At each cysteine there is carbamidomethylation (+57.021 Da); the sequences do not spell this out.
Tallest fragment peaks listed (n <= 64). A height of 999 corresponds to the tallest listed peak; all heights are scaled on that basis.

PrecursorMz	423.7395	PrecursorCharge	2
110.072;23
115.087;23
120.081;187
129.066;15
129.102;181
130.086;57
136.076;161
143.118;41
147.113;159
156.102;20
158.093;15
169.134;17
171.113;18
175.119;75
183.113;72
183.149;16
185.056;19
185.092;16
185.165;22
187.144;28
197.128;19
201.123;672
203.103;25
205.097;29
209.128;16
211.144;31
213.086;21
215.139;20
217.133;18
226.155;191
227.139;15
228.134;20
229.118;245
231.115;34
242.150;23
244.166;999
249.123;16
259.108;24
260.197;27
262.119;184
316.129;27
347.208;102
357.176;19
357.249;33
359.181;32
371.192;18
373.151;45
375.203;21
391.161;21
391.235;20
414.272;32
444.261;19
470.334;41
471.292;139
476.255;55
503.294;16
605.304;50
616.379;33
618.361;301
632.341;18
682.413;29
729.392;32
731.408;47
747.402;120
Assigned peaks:
y1 +K 147.113
y2 +P 244.166
y3 +L 357.249
y4 +G 414.272
y5 +G 471.292
y6 +F 618.361
y7 +E 747.402
b2 +VE 229.118
y1-18 129.102
y1-17 130.086
y2-18 226.155
y2-17 227.139
y7-18 729.392
a2 201.123
GL-28 internal 143.118
GL internal 171.113
LP-28 internal 183.149
FG internal 205.097
LP internal 211.144
GGL internal 228.134
FGG internal 262.119
FGGL internal 375.203
EFGG internal 391.161
imm. F 120.081
First choice: VEFGGLPK
Confidence: 0.99
PTMs: none | Formula: C40H63N9O11 | Precursor mass error: -0.3 ppm | Share of listed intensity explained: 74% | Backbone bonds with an ion: 7 of 7 | Residues whose order the peaks leave open: none

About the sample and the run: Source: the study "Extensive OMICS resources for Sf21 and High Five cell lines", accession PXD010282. The study's record names Spodoptera frugiperda and Trichoplusia ni. Sample conditions: strain: Sf21; material: cells; extract: tryptic peptides, high pH reversed-phase prefractionated; method: MaxQuant Andromeda peak list, HCD FTMS. Digestion of the proteins employed trypsin. Where isotope peaks gave a fragment's charge, it was converted to its singly charged m/z.